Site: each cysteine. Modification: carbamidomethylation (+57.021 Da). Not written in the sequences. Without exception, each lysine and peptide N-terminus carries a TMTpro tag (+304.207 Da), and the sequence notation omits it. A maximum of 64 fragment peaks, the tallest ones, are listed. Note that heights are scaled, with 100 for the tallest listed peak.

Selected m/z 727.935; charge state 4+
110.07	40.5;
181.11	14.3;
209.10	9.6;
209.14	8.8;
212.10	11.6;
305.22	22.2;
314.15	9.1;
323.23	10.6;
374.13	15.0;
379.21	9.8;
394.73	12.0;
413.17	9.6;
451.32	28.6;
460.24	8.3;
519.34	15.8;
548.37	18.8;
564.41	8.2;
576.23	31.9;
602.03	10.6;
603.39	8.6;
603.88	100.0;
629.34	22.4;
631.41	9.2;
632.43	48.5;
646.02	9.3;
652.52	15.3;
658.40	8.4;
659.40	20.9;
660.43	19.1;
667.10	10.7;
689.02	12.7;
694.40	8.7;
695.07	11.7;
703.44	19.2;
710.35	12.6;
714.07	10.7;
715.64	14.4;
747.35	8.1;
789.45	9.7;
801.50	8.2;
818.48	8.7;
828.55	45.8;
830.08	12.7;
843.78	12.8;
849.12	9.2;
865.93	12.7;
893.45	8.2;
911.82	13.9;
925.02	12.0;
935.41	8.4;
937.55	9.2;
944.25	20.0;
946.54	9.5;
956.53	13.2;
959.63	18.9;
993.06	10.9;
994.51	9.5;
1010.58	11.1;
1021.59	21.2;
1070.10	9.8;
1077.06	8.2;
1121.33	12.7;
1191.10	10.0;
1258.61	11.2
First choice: TLLPVPSFEDVSIPEKPK
Conf.: 90%
Mods: only the fixed ones
Monoisotopic mass: 2907.7143 Da
Share of listed intensity explained: 34%
Cleavages seen: 7 of 17
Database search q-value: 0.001
Protein: Large ribosomal subunit protein uL16m (MRPL16, Q9NX20)
Fragment ions: {"451.32": "y(1)", "548.37": "y(2)", "603.88": "y(5)^2", "660.43": "y(6)^2", "694.40": "y(13)^3", "519.34": "b(2)", "632.43": "b(3)", "828.55": "b(5)", "576.23": "internal PSFED", "659.40": "internal PEK"}

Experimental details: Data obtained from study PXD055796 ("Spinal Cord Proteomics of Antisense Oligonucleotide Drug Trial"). Origin (species): Homo sapiens. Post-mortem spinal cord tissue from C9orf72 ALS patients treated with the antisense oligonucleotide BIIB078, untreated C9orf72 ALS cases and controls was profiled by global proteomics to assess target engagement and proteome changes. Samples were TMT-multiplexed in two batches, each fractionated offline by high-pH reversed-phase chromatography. Enzyme used for proteolysis: trypsin. Acquired on Orbitrap Astral with HCD.